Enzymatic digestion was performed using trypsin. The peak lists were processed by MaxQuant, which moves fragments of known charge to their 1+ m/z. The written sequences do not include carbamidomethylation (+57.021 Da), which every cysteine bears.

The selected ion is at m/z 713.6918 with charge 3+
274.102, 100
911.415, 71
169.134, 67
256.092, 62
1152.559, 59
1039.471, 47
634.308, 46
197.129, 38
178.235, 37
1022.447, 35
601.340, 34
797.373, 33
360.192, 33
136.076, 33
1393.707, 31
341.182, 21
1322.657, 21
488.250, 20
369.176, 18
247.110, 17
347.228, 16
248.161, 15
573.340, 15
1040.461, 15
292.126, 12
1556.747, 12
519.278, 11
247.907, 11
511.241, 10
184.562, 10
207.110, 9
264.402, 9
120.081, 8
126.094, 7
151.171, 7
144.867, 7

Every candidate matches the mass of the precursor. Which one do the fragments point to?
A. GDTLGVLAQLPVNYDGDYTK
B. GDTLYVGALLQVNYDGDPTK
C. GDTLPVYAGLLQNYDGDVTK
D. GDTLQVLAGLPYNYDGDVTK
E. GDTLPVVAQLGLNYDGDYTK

Option C. Ion matches (b and y): 2 for A, 2 for B, 12 for C, 7 for D and 3 for E.

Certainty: high, 99%
Peak annotations: 136.076 [imm. Y], 169.134 [int. PV-28], 197.129 [int. PV], 248.161 [y2], 256.092 [b3-18], 274.102 [b3], 347.228 [y3], 360.192 [int. PVY], 369.176 [b4-18], 488.250 [int. PVYAG], 511.241 [y9-18^2], 519.278 [y5], 601.340 [int. PVYAGL], 634.308 [y6], 797.373 [y7], 911.415 [y8], 1022.447 [y9-17], 1039.471 [y9], 1152.559 [y10], 1322.657 [y12], 1393.707 [y13], 1556.747 [y14]